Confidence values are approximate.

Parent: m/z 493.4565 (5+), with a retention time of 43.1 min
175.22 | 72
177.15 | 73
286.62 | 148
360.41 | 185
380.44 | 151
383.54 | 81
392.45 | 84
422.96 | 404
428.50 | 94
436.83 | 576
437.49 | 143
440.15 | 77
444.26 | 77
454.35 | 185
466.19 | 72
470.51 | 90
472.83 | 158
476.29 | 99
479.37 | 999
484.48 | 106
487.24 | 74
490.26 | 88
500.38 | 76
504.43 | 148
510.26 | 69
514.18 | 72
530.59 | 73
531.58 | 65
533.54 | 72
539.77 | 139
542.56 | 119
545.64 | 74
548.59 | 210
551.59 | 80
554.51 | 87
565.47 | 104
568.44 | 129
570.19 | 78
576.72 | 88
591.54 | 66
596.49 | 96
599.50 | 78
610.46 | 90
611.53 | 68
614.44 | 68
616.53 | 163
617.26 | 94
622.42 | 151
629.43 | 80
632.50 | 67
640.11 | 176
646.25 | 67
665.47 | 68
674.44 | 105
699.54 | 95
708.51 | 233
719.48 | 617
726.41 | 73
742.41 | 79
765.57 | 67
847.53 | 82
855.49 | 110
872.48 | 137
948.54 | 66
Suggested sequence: KGPNGYGFNLHSDKTKPGQYVR, probability 99%
Modified residues: none
Chemical formula: C110H167N33O32
Calculated mass: 2462.2455 Da
Mass error: +0.3 ppm
Bond coverage: 14 of 21
From protein: Na(+)/H(+) exchange regulatory cofactor NHE-RF (NHERF1, A0A6J0UPH4)
Peak identities: {"y1": 175.22, "y6²⁺": 360.41, "y3": 437.49, "b5": 454.35, "y12³⁺": 472.83, "precursor-H2O⁵⁺": 490.26, "y14³⁺": 548.59, "y4": 565.47, "y10²⁺": 596.49, "y16³⁺": 616.53, "b6": 617.26, "y5": 622.42, "y11²⁺": 640.11, "b7": 674.44, "y12²⁺": 708.51, "y6": 719.48, "y7": 847.53, "y8": 948.54}

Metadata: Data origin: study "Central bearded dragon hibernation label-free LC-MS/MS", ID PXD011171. Taxon: Pogona vitticeps. Digestion enzyme: trypsin. Instrument of acquisition: Orbitrap Fusion Lumos. Expect fragment mass errors of up to 0.5 m/z.